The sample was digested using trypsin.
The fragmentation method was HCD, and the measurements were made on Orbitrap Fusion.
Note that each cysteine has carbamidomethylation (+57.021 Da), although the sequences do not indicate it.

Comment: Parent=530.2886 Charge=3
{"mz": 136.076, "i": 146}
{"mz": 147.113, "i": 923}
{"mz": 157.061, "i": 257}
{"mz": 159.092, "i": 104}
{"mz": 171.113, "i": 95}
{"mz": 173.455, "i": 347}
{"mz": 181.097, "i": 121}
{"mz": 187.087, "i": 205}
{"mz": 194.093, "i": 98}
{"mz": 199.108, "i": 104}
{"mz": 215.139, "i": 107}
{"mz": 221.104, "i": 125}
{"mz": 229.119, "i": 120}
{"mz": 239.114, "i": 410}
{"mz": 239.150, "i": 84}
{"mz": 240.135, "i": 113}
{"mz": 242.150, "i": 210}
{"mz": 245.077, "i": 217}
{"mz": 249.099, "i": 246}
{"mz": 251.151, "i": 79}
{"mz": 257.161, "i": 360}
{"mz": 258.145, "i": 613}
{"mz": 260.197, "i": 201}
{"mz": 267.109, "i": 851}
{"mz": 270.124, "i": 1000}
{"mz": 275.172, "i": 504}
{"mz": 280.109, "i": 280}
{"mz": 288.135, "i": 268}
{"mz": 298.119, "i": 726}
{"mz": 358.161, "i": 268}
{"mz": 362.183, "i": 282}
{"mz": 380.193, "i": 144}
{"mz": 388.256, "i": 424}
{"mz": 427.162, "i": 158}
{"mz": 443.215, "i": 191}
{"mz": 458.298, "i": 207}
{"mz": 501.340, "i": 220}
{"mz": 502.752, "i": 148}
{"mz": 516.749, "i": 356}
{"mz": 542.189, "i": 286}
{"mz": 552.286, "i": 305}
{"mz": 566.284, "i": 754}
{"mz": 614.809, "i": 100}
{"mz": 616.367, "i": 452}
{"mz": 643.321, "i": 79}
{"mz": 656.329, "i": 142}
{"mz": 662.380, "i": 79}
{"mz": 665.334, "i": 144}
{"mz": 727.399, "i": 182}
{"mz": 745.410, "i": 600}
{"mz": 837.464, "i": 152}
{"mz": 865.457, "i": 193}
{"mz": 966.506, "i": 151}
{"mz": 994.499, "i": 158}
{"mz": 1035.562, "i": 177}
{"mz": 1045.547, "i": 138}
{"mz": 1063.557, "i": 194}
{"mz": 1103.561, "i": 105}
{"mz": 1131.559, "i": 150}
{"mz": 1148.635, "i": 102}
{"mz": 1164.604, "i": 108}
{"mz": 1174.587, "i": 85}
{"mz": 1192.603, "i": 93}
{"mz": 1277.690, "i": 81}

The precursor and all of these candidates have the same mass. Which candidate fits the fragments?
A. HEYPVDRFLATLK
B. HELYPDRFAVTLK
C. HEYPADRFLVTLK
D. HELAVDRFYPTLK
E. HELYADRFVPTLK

Candidate E. Per candidate, the matched b and y ions number 5 for A, 6 for B, 5 for C, 9 for D and 11 for E.

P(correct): 0.99
Fragment assignments: 136.076 imm Y, 147.113 y(1), 239.114 a(2), 249.099 b(2)-H2O, 260.197 y(2), 267.109 b(2), 362.183 b(3)-H2O, 380.193 b(3), 443.215 b(7)++, 458.298 y(4), 516.749 b(8)++, 566.284 b(9)++, 614.809 b(10)++, 656.329 b(11)-H2O++, 665.334 b(11)++, 1103.561 a(9), 1131.559 b(9)
Apparently also in the isolation window: EWEDIIQK, charge 2, m/z 530.77; its peaks: 275.172 y(2), 388.256 y(3), 501.340 y(4), 616.367 y(5), 745.410 y(6)